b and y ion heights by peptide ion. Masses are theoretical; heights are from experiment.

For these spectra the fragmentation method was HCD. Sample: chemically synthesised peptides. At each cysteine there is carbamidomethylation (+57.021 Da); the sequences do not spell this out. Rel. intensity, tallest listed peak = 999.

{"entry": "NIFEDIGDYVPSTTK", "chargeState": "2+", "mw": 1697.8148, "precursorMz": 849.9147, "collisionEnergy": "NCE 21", "mz_values": [147.113, 228.134, 248.160, 349.208, 375.203, 436.240, 504.245, 533.293, 598.296, 619.272, 632.361, 662.817, 732.356, 736.351, 789.378, 792.893, 795.425, 904.405, 910.452, 967.473, 1067.468, 1080.557, 1166.536, 1195.584, 1263.589, 1324.627, 1350.621, 1451.669, 1471.695, 1552.717], "intensity_values": [15, 358, 40, 23, 177, 31, 98, 999, 2, 188, 116, 5, 187, 208, 34, 11, 72, 31, 85, 486, 57, 87, 167, 132, 4, 126, 3, 4, 203, 3], "ion": ["y1", "b2", "y2", "y3", "b3", "y4", "b4", "y5", "y11++", "b5", "y6", "y12++", "b6", "y13++", "b7", "y14++", "y7", "b8", "y8", "y9", "b9", "y10", "b10", "y11", "b11", "y12", "b12", "b13", "y13", "b14"]}

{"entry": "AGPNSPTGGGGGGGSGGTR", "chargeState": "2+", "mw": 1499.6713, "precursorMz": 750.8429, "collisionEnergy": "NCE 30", "mz_values": [175.119, 226.119, 276.167, 333.188, 340.162, 390.210, 427.194, 477.242, 489.223, 524.246, 534.263, 537.750, 581.266, 591.284, 625.294, 638.287, 648.306, 682.315, 686.814, 705.327, 715.324, 739.337, 762.349, 796.358, 819.370, 876.392, 977.440, 1074.492, 1161.524, 1275.567], "intensity_values": [18, 27, 7, 11, 60, 23, 169, 16, 7, 13, 22, 176, 93, 37, 27, 10, 42, 20, 553, 72, 143, 10, 103, 11, 117, 191, 114, 999, 179, 61], "ion": ["y1", "b3", "y2", "y3", "b4", "y4", "b5", "y5", "y13++", "b6", "y6", "y14++", "y15++", "y7", "b7", "y16++", "y8", "b8", "y17++", "y9", "y18++", "b9", "y10", "b10", "y11", "y12", "y13", "y14", "y15", "y16"]}

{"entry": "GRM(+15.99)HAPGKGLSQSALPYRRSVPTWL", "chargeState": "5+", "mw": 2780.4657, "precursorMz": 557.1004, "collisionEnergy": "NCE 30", "mz_values": [132.102, 249.616, 285.134, 318.181, 361.165, 419.229, 426.219, 454.730, 463.266, 498.224, 503.265, 507.796, 511.272, 516.282, 535.616, 569.261, 589.327, 637.854, 687.053, 694.396, 697.852, 706.060, 729.914, 738.411, 754.394, 762.090, 773.430, 837.460, 880.976, 937.518, 966.029, 1058.587], "intensity_values": [505, 632, 819, 46, 26, 23, 62, 68, 42, 425, 26, 147, 79, 40, 92, 163, 28, 287, 119, 176, 60, 148, 220, 999, 45, 84, 491, 109, 155, 42, 180, 56], "ion": ["y1", "b4++", "b5++", "y2", "b3", "y3", "b8++", "b9++", "y11+++", "b4", "b15+++", "y8++", "b10++", "y4", "b16+++", "b5", "y9++", "y10++", "y18+++", "y11++", "b14++", "y19+++", "y12++", "y20+++", "b15++", "y21+++", "y13++", "y14++", "y15++", "y16++", "y17++", "y19++"]}

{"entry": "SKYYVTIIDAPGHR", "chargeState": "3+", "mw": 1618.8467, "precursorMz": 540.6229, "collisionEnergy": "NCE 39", "mz_values": [175.119, 216.134, 233.630, 312.178, 369.199, 371.692, 379.198, 466.252, 490.270, 537.289, 542.261, 626.335, 641.329, 652.316, 742.377, 765.400, 855.461, 878.484, 979.532, 1078.600], "intensity_values": [999, 120, 235, 311, 145, 18, 85, 582, 671, 593, 67, 40, 64, 472, 81, 201, 55, 40, 65, 18], "ion": ["y1", "b2", "y4++", "y2", "y3", "b6++", "b3", "y4", "y9++", "y5", "b4", "b11++", "b5", "y6", "b6", "y7", "b7", "y8", "y9", "y10"]}

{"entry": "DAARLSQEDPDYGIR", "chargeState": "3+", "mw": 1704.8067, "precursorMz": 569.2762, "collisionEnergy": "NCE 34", "mz_values": [175.119, 187.071, 254.648, 258.108, 288.203, 345.224, 360.687, 371.696, 414.210, 418.201, 436.217, 508.288, 527.294, 614.326, 623.315, 720.367, 724.860, 742.384, 760.379, 835.394, 871.427, 964.437, 986.454], "intensity_values": [569, 329, 14, 85, 74, 251, 639, 22, 194, 34, 33, 760, 131, 197, 367, 999, 18, 224, 112, 80, 97, 36, 231], "ion": ["y1", "b2", "y4++", "b3", "y2", "y3", "y6++", "b7++", "b4", "y7++", "b8++", "y4", "b5", "b6", "y5", "y6", "y12++", "b7", "y13++", "y7", "b8", "y8", "b9"]}

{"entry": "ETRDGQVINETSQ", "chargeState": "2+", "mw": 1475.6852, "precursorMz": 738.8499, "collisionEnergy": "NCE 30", "mz_values": [147.076, 231.098, 234.108, 335.156, 344.156, 387.199, 393.691, 450.233, 464.199, 502.226, 507.254, 559.247, 571.775, 578.242, 622.299, 665.815, 687.306, 691.326, 786.374, 790.394, 899.458, 1013.501, 1142.544, 1243.591, 1246.602, 1330.623], "intensity_values": [789, 27, 999, 287, 11, 46, 50, 42, 69, 50, 82, 26, 157, 131, 29, 10, 220, 65, 502, 12, 778, 281, 390, 311, 13, 156], "ion": ["y1", "b2", "y2", "y3", "b6++", "b3", "b7++", "b8++", "y4", "b4", "b9++", "b5", "b10++", "y5", "b11++", "b12++", "b6", "y6", "b7", "y7", "b8", "b9", "b10", "b11", "y11", "b12"]}

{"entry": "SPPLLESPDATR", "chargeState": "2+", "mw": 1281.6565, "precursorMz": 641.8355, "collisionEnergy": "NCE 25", "mz_values": [175.119, 185.092, 276.167, 282.145, 347.204, 395.229, 462.231, 501.267, 508.313, 549.793, 559.283, 598.320, 637.356, 646.315, 724.388, 775.358, 888.442, 936.467, 1001.526, 1007.504, 1098.579, 1108.552], "intensity_values": [24, 533, 12, 150, 65, 258, 8, 3, 315, 662, 223, 653, 203, 437, 82, 572, 389, 12, 139, 7, 999, 3], "ion": ["y1", "b2", "y2", "b3", "y3", "b4", "y4", "y9++", "b5", "y10++", "y5", "y11++", "b6", "y6", "b7", "y7", "y8", "b9", "y9", "b10", "y10", "b11"]}

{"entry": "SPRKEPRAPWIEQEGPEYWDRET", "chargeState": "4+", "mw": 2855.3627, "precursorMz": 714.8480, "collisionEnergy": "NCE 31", "mz_values": [120.066, 185.092, 249.108, 353.661, 402.556, 405.209, 435.193, 461.764, 483.265, 520.236, 525.951, 548.241, 568.965, 576.751, 587.973, 598.331, 603.331, 659.873, 663.338, 706.315, 724.394, 788.423, 852.944, 869.379, 870.095, 881.455, 913.109, 994.503, 998.421, 1076.035, 1095.474, 1152.496, 1281.538], "intensity_values": [131, 35, 24, 36, 34, 151, 71, 19, 97, 354, 106, 454, 65, 102, 70, 77, 237, 481, 45, 771, 660, 389, 541, 523, 32, 999, 48, 336, 163, 62, 216, 159, 37], "ion": ["y1", "b2", "y2", "y5++", "b10+++", "y3", "y6++", "b8++", "b12+++", "y4", "b13+++", "y8++", "b14+++", "y9++", "b15+++", "b5", "b10++", "b11++", "b17+++", "y5", "b12++", "b13++", "b14++", "y6", "b21+++", "b15++", "b22+++", "b17++", "y7", "b18++", "y8", "y9", "y10"]}

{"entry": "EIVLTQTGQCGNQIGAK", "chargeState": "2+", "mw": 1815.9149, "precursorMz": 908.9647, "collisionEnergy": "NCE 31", "mz_values": [147.113, 218.150, 243.134, 275.171, 342.202, 388.255, 455.286, 516.314, 556.334, 567.272, 630.357, 631.301, 681.825, 687.378, 738.367, 785.440, 787.901, 847.409, 975.468, 1032.489, 1133.537, 1261.595, 1362.643, 1429.674, 1475.727, 1574.796], "intensity_values": [165, 98, 999, 747, 870, 273, 158, 91, 115, 25, 82, 30, 43, 259, 45, 38, 20, 393, 110, 756, 849, 321, 678, 27, 244, 54], "ion": ["y1", "y2", "b2", "y3", "b3", "y4", "b4", "y5", "b5", "y11++", "y6", "y12++", "y13++", "y7", "y14++", "b7", "y15++", "y8", "y9", "y10", "y11", "y12", "y13", "b13", "y14", "y15"]}

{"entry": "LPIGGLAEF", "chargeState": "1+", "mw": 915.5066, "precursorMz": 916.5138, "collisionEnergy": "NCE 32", "mz_values": [166.086, 211.144, 295.129, 324.228, 366.166, 381.250, 438.271, 479.250, 551.355, 593.293, 622.392, 706.377, 751.435, 803.430], "intensity_values": [39, 612, 75, 140, 91, 248, 999, 17, 498, 90, 396, 50, 324, 413], "ion": ["y1", "b2", "y2", "b3", "y3", "b4", "b5", "y4", "b6", "y6", "b7", "y7", "b8", "y8"]}